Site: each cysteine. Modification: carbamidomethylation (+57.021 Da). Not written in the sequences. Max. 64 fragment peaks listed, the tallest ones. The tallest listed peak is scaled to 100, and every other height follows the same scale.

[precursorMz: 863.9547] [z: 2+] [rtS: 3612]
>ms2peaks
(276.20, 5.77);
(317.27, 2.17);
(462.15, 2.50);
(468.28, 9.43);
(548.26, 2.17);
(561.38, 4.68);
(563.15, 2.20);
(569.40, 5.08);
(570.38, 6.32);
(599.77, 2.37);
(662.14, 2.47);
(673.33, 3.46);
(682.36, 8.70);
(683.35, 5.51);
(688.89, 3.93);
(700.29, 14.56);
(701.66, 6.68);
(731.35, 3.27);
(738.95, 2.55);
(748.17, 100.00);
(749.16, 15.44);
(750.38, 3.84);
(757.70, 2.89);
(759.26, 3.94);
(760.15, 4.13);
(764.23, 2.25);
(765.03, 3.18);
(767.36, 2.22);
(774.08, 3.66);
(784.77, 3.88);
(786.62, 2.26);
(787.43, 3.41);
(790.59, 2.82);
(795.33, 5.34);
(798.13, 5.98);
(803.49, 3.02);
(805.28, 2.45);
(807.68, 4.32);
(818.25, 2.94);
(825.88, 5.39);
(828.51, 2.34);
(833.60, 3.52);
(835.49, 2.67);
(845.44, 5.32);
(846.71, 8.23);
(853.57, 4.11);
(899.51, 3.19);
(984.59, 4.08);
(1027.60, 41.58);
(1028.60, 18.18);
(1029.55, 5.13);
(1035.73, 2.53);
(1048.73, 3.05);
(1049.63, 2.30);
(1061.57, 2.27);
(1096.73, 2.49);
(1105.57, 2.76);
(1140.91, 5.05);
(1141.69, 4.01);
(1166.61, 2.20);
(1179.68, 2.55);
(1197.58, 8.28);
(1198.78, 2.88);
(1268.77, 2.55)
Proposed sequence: TMPEAGLPQLQVADTR (prob. 99%)
Mods: none
Calculated monoisotopic mass: 1725.8720 Da
Precursor mass error: +13.2 ppm
Bonds covered: 7 of 15
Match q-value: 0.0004
Peak assignments: y(14)++ = 748.17; y(9) = 1027.60; y(9) isotope = 1028.60; b(7) = 700.29; b(7)-H2O = 682.36; y(11) = 1197.58; y(2) = 276.20; b(6)-H2O = 569.40; y(5) = 561.38; y(11)-H2O = 1179.68; y(12) = 1268.77; y(4) = 462.15; b(11) = 1166.61

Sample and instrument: Digestion was done with trypsin. Fragment spectra were generated by CID and measured on Orbitrap Fusion. MS2 resolution: low (0.5 m/z tolerance).